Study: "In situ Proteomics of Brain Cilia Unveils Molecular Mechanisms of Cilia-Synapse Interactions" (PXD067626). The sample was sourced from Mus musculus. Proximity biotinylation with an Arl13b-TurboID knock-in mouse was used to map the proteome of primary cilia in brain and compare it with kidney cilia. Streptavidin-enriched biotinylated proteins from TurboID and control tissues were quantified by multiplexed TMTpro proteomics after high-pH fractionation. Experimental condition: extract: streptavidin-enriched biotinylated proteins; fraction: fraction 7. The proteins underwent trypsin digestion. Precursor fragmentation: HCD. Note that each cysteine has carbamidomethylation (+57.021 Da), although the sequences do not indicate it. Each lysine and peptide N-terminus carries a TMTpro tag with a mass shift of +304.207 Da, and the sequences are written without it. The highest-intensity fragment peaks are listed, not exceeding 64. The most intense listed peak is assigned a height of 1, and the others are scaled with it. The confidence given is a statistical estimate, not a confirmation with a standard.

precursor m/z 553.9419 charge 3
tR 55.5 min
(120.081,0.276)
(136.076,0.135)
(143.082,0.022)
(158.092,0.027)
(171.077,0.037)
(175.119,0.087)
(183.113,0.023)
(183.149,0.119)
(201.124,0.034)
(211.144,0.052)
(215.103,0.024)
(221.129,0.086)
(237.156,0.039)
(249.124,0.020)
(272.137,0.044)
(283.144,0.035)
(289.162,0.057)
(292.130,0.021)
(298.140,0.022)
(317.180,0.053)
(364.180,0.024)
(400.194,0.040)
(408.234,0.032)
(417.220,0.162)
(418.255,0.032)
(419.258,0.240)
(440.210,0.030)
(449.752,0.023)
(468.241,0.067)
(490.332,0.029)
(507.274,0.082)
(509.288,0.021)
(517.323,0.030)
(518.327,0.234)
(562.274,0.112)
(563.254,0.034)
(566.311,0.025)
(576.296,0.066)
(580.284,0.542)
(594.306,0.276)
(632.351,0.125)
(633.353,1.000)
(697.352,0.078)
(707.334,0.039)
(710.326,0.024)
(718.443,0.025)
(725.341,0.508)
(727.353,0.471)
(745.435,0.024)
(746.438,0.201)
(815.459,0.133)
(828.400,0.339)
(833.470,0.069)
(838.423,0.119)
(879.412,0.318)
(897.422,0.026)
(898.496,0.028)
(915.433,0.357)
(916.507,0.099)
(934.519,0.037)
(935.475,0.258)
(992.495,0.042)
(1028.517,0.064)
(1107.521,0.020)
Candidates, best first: {"SDSMPLYSNWR": "90%", "SDSMPLYSWNR": "10%"}
Two adjacent residues could be the other way round.
Monoisotopic mass: 1658.8047 Da; Precursor mass error: -0.5 ppm; Intensity explained: 24%; Cleavages seen: 7 of 10; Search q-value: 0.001; Taxon: Mus musculus; Order taken from the database: S1-D2, S8-W10
Ions assigned, taking the likeliest candidate:
immonium Y: 136.076
y(1)-NH3: 158.092
y(1): 175.119
y(7)++: 468.241
b(2): 507.274
y(4): 562.274
a(3): 566.311
b(3)-H2O: 576.296
b(3): 594.306
a(4): 697.352
b(4)-H2O: 707.334
b(4): 725.341
y(6): 838.423
b(6): 935.475
Looks chimeric with: NVDLSTFYQNR (3+), giving y(2) 289.162, y(3) 417.220, b(2) 518.327, y(4) 580.284, b(3) 633.353, y(5) 727.353, b(4) 746.438, y(6) 828.400, b(5) 833.470, y(7) 915.433, b(6) 934.519, y(8) 1028.517